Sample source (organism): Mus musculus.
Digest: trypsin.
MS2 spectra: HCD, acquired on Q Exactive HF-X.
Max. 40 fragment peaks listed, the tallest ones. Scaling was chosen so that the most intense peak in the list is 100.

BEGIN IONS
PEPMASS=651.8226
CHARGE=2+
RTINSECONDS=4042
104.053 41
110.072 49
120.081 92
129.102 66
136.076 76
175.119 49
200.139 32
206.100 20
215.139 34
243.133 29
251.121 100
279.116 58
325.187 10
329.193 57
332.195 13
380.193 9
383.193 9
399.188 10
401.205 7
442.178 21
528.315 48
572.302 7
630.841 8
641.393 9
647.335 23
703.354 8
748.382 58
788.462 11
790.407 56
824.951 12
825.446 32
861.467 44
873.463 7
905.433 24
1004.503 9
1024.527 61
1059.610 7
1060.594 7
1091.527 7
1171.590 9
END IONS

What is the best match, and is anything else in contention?
#1 MFYLTTELER [99%]

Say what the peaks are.
y1	175.12
y5	647.34
y6	748.38
y7	861.47
y8	1024.53
y9	1171.59
b2	279.12
b3	442.18
a2	251.12
internal-LT	215.14
internal-EL	243.13
Imm-M	104.05
Imm-F	120.08
Imm-Y	136.08

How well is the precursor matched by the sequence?
Error -1.5 ppm vs. calculated m/z 651.8236.